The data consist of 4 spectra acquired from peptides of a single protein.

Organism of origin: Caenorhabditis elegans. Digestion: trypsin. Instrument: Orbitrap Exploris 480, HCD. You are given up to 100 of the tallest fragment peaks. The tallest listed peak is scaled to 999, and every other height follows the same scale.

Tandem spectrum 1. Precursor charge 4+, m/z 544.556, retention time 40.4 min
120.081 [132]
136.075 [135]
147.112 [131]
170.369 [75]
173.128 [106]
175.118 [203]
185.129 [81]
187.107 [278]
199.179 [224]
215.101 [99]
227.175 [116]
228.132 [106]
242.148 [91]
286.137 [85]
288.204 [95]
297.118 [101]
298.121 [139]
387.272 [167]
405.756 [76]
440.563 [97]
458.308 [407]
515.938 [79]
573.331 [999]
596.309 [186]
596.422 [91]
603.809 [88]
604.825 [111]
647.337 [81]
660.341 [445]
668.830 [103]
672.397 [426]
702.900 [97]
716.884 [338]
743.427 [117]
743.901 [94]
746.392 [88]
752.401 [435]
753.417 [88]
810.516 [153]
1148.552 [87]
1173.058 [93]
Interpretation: ILSQHKEHFAQLAVDAVLR - 99%
Labelled peaks:
573.33 → y5
660.34 → b11^2
752.40 → b13^2
672.40 → y6
458.31 → y4
716.88 → b12^2
187.11 → internal-VD-CO
199.18 → a2
175.12 → y1
596.31 → b10^2
387.27 → y3
120.08 → immonium F
743.43 → y7
227.18 → b2
215.10 → internal-VD
440.56 → b11^3
288.20 → y2
242.15 → internal-QL
286.14 → internal-AVD
185.13 → internal-LA

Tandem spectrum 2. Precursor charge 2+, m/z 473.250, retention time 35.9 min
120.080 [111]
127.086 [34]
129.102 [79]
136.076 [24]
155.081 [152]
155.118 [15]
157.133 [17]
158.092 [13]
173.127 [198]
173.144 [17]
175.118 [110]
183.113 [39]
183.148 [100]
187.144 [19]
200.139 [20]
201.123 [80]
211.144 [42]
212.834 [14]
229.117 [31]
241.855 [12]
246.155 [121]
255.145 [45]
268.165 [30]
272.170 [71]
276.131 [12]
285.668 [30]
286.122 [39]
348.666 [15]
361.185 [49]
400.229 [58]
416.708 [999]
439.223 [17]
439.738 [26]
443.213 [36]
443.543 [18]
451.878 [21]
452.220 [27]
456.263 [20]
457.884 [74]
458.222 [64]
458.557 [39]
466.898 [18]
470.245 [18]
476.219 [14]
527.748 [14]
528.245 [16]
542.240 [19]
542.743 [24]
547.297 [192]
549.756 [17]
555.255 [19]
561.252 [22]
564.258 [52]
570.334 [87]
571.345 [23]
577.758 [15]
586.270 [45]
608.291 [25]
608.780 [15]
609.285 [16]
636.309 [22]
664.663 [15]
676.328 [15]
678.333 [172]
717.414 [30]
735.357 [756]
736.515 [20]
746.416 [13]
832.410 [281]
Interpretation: LPGMFQPR - 99%
Labelled peaks:
416.71 → y7^2
735.36 → y6
832.41 → y7
547.30 → y4
678.33 → y5
155.08 → internal-PG
120.08 → immonium F
175.12 → y1
183.15 → a2
272.17 → y2
400.23 → y3
255.15 → y2-NH3
211.14 → b2
286.12 → internal-PGM
127.09 → internal-PG-CO
268.17 → b3
158.09 → y1-NH3
276.13 → internal-FQ

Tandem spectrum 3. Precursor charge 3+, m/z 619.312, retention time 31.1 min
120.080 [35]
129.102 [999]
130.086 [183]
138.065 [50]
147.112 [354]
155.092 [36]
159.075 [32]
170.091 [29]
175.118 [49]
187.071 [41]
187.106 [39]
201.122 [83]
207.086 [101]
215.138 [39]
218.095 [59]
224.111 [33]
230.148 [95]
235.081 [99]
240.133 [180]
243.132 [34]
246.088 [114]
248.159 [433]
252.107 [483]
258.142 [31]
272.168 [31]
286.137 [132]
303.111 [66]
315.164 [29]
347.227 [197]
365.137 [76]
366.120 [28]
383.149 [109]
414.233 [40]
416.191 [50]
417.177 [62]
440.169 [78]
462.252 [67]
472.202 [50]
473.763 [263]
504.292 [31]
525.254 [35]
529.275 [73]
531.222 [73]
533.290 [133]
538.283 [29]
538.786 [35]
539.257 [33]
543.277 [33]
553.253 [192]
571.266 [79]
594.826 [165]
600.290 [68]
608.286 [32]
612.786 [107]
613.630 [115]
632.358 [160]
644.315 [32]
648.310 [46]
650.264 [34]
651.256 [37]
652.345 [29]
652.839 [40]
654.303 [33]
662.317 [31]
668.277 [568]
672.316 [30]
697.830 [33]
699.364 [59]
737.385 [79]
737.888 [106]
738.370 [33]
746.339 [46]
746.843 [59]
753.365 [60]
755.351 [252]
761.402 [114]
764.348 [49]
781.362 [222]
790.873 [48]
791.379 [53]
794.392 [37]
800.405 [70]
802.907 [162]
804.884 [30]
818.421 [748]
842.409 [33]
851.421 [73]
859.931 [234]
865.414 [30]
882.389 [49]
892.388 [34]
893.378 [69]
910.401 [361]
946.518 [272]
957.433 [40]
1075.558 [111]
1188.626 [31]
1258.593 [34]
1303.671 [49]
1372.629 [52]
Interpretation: HNMGIDIEKGEVADVTK - 99%
Labelled peaks:
129.10 → y1-H2O
818.42 → y8
668.28 → b6
252.11 → b2
248.16 → y2
910.40 → b8
147.11 → y1
946.52 → y9
473.76 → y9^2
755.35 → b14^2
859.93 → y16^2
781.36 → b7
347.23 → y3
553.25 → b5
130.09 → y1-NH3
594.83 → y11^2
802.91 → y15^2
632.36 → y6
533.29 → y5
286.14 → internal-GID
613.63 → precursor-NH3^3
246.09 → internal-NM
761.40 → y7
1075.56 → y10
383.15 → b3
612.79 → b11^2
737.89 → y14^2 isotope
235.08 → b2-NH3
230.15 → y2-H2O
201.12 → internal-VT
737.39 → y14^2
440.17 → b4
365.14 → b3-H2O
529.28 → y10-H2O^2
851.42 → y16-NH3^2
800.41 → y8-H2O
893.38 → b8-NH3
462.25 → y4
303.11 → internal-NMG
417.18 → internal-MGID
753.37 → a7
218.10 → internal-NM-CO
746.84 → b14-NH3^2
416.19 → internal-NMGI
1303.67 → y12
746.34 → b14-H2O^2
187.07 → internal-GE
414.23 → internal-KGEV
215.14 → internal-IE-CO
794.39 → y15-NH3^2
651.26 → b6-NH3
538.79 → y10^2 isotope
525.25 → a5
650.26 → b6-H2O
243.13 → internal-IE
892.39 → b8-H2O
224.11 → a2
539.26 → b10-H2O^2
697.83 → b13^2
159.08 → internal-GE-CO
662.32 → b12^2
258.14 → y5-H2O^2
804.88 → b15^2
315.16 → internal-EKG
652.35 → y12^2
538.28 → y10^2
366.12 → b3-NH3

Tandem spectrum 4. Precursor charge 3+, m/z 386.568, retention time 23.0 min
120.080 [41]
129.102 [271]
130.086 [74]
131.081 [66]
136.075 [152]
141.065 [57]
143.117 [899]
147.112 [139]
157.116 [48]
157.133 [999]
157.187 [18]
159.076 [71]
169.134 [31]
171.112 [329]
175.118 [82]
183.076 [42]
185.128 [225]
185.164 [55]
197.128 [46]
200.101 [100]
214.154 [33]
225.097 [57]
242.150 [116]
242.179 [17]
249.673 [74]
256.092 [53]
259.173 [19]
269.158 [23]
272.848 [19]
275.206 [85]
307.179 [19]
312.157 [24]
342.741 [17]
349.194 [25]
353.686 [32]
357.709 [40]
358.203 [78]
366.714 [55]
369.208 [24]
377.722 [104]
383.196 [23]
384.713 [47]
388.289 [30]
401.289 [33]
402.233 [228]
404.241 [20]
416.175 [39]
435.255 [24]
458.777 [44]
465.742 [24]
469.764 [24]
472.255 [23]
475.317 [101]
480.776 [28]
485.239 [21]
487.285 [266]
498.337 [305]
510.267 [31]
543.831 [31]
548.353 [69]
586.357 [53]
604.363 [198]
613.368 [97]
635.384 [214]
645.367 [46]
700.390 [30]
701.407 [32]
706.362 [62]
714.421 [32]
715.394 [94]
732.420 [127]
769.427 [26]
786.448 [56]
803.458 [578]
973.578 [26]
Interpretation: ALGIAQESLKK - 99%
Labelled peaks:
157.13 → a2
143.12 → internal-LG-CO
803.46 → y7
171.11 → internal-LG
129.10 → y1-H2O
487.29 → y9^2
402.23 → y7^2
185.13 → b2
604.36 → y5
147.11 → y1
732.42 → y6
242.15 → b3
475.32 → y4
200.10 → internal-AQ
715.39 → y6-NH3
275.21 → y2
358.20 → y6-NH3^2
130.09 → y1-NH3
366.71 → y6^2
586.36 → y5-H2O
458.78 → y8^2
357.71 → y6-H2O^2
416.18 → internal-AQES
214.15 → a3
543.83 → y10^2
388.29 → y3

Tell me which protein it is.
T-complex protein 1 subunit beta (cct-2, P47207).

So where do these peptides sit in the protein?
ALGIAQESLKK (130-140), ILSQHKEHFAQLAVDAVLR (165-183), LPGMFQPR (217-224), HNMGIDIEKGEVADVTK (468-484).

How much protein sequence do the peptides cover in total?
10% of the protein: 55 of 529 residues.